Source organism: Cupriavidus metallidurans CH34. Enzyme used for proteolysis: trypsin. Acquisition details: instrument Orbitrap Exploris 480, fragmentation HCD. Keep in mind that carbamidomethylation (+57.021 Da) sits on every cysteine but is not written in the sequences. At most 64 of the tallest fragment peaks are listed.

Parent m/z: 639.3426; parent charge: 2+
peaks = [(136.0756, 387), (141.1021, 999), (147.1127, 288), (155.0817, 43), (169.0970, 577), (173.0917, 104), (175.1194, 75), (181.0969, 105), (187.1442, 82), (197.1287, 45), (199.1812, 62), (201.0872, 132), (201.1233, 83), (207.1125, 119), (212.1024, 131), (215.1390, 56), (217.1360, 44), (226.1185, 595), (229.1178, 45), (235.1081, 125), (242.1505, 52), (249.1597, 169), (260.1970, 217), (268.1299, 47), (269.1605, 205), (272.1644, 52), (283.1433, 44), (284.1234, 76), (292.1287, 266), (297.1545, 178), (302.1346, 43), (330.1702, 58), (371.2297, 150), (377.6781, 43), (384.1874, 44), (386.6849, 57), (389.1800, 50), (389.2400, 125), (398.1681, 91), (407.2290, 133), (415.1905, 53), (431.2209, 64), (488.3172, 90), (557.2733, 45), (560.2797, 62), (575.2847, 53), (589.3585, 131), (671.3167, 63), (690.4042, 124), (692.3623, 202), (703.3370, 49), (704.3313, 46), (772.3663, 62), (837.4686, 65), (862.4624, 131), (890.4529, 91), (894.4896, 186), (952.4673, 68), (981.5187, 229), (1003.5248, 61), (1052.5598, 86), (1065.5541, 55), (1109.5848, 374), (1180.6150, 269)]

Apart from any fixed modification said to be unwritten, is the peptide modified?
No, none.

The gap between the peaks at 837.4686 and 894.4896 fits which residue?
Peak-to-peak difference 57.0210; matches glycine (G), residue mass 57.0215.

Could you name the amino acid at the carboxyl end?
It is lysine (K).

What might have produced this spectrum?
PAGASGFTTVELK, probability 99%

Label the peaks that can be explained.
a2+ 141.1021
b3+ 226.1185
b2+ 169.0970
y11+ 1109.5848
y1+ 147.1127
y12+ 1180.6150
SGF internal 292.1287
y9+ 981.5187
y2+ 260.1970
a4+ 269.1605
y8+ 894.4896
b4+ 297.1545
y3-H2O+ 371.2297
y5+ 589.3585
y3+ 389.2400
y6+ 690.4042
y10+ 1052.5598
TV internal 201.1233
y7+ 837.4686
b8-H2O+ 671.3167
b9-H2O+ 772.3663
VE internal 229.1178
b5+ 384.1874

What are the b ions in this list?
b2, b3, b4 and b5.

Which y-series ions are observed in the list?
y1, y2, y3, y5, y6, y7, y8, y9, y10, y11 and y12.

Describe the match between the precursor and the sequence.
Calculated m/z 639.3404 implies an error of +3.4 ppm.

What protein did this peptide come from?
Esterase putative phenylacetic acid degradation-related (Rmet_5184, Q1LCT3), residues 75 to 87.